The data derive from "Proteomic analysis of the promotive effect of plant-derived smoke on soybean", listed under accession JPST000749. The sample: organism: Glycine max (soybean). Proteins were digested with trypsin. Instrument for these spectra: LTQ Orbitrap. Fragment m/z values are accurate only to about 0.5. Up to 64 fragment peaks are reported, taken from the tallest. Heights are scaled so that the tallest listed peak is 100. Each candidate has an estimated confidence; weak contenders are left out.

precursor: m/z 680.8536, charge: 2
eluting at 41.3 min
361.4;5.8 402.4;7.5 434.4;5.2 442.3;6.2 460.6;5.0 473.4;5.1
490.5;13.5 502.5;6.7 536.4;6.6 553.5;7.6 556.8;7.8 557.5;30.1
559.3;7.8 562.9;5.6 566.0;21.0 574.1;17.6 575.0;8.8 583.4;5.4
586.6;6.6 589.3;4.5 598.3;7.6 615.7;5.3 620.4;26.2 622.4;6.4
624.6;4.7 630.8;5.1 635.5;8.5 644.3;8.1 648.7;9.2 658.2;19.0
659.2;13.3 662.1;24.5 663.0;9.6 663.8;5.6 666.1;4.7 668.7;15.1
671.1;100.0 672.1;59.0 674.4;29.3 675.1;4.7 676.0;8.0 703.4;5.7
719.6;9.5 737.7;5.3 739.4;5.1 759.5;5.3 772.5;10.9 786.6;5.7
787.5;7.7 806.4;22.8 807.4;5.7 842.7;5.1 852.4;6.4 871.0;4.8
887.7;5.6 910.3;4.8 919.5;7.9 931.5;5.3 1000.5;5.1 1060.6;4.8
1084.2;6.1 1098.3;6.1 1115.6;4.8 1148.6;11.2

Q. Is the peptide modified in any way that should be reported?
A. None.

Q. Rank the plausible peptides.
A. VLNDFNTPVWR, 99%

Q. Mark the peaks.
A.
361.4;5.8[y2] 402.4;7.5[?] 434.4;5.2[?] 442.3;6.2[?] 460.6;5.0[?] 473.4;5.1[?]
490.5;13.5[?] 502.5;6.7[?] 536.4;6.6[?] 553.5;7.6[?] 556.8;7.8[?] 557.5;30.1[y4]
559.3;7.8[?] 562.9;5.6[?] 566.0;21.0[y9-H2O 2+] 574.1;17.6[?] 575.0;8.8[?] 583.4;5.4[?]
586.6;6.6[?] 589.3;4.5[b5] 598.3;7.6[?] 615.7;5.3[?] 620.4;26.2[?] 622.4;6.4[?]
624.6;4.7[?] 630.8;5.1[?] 635.5;8.5[?] 644.3;8.1[?] 648.7;9.2[?] 658.2;19.0[y5]
659.2;13.3[?] 662.1;24.5[?] 663.0;9.6[?] 663.8;5.6[?] 666.1;4.7[?] 668.7;15.1[?]
671.1;100.0[?] 672.1;59.0[?] 674.4;29.3[?] 675.1;4.7[?] 676.0;8.0[?] 703.4;5.7[b6]
719.6;9.5[?] 737.7;5.3[?] 739.4;5.1[?] 759.5;5.3[?] 772.5;10.9[y6] 786.6;5.7[?]
787.5;7.7[b7-NH3] 806.4;22.8[?] 807.4;5.7[?] 842.7;5.1[?] 852.4;6.4[?] 871.0;4.8[?]
887.7;5.6[?] 910.3;4.8[?] 919.5;7.9[y7] 931.5;5.3[?] 1000.5;5.1[b9] 1060.6;4.8[?]
1084.2;6.1[?] 1098.3;6.1[?] 1115.6;4.8[?] 1148.6;11.2[y9]

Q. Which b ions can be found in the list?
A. b5, b6 and b9.